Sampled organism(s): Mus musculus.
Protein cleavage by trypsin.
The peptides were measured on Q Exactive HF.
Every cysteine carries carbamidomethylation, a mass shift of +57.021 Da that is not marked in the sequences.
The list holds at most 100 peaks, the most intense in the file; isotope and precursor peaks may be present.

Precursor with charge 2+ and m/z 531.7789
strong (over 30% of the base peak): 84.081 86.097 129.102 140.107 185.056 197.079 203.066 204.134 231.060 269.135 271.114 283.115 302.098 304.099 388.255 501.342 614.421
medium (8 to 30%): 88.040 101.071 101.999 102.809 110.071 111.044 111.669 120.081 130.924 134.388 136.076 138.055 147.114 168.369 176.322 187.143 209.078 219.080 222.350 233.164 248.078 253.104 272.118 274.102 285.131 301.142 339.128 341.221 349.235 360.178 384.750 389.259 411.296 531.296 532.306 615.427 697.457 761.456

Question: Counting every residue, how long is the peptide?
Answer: Residues: 9.

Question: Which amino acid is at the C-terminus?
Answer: K (lysine).

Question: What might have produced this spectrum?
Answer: DDAM(+15.99)LLK(+56.03)GK - probable, 90%

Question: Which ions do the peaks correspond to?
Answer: 84.081 imm K-NH3, 86.097 imm L/I, 88.040 a(1), 129.102 y(1)-H2O, 147.114 y(1), 203.066 a(2), 204.134 y(2), 231.060 b(2), 274.102 a(3), 302.098 b(3), 388.255 y(3), 389.259 y(3) iso1, 411.296 internal LLK(+56.03), 501.342 y(4), 614.421 y(5), 615.427 y(5) iso1, 697.457 y(6)-CH4SO, 761.456 y(6)

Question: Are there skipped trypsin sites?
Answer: Zero.

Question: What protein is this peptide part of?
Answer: 60 kDa heat shock protein, mitochondrial (Hspd1, P63038), residues 353 to 361.

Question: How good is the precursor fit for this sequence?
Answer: The m/z should be 531.7786 in theory, so the error is +0.5 ppm.